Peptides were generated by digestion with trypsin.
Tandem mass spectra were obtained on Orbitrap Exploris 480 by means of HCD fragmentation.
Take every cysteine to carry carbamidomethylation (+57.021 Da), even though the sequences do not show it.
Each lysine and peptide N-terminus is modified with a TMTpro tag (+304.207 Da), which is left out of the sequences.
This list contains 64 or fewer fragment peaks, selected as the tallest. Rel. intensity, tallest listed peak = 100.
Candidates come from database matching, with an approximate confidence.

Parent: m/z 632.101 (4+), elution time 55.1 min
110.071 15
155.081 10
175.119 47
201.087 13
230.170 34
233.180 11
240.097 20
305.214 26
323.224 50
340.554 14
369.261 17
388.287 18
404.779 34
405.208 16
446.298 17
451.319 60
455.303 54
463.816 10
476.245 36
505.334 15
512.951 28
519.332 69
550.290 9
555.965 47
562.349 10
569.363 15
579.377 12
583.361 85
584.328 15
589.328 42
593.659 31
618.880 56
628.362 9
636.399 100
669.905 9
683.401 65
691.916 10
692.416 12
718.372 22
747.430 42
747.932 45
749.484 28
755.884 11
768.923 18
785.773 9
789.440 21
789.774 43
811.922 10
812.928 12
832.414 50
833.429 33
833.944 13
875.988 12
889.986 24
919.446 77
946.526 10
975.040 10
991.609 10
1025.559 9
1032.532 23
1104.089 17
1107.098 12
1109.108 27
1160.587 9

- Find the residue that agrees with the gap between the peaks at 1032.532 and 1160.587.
  The difference is 128.055, which corresponds to glutamine (Q), residue mass 128.059.

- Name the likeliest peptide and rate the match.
  KATQQAEQLSNELATER - 99%

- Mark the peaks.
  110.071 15 n/a
155.081 10 n/a
175.119 47 y1
201.087 13 int. AE
230.170 34 n/a
233.180 11 n/a
240.097 20 n/a
305.214 26 intact tag
323.224 50 n/a
340.554 14 n/a
369.261 17 b1^2+
388.287 18 n/a
404.779 34 b2^2+
405.208 16 y3
446.298 17 b3-18^2+
451.319 60 n/a
455.303 54 b3^2+
463.816 10 n/a
476.245 36 y4
505.334 15 n/a
512.951 28 n/a
519.332 69 b4^2+
550.290 9 n/a
555.965 47 n/a
562.349 10 n/a
569.363 15 n/a
579.377 12 n/a
583.361 85 b5^2+
584.328 15 n/a
589.328 42 y5
593.659 31 n/a
618.880 56 b6^2+
628.362 9 n/a
636.399 100 n/a
669.905 9 n/a
683.401 65 b7^2+
691.916 10 n/a
692.416 12 n/a
718.372 22 y6
747.430 42 b8^2+
747.932 45 b8^2+ M+1
749.484 28 n/a
755.884 11 n/a
768.923 18 n/a
785.773 9 n/a
789.440 21 n/a
789.774 43 n/a
811.922 10 n/a
812.928 12 n/a
832.414 50 y7
833.429 33 n/a
833.944 13 n/a
875.988 12 n/a
889.986 24 n/a
919.446 77 y8
946.526 10 n/a
975.040 10 n/a
991.609 10 n/a
1025.559 9 n/a
1032.532 23 y9
1104.089 17 n/a
1107.098 12 n/a
1109.108 27 n/a
1160.587 9 y10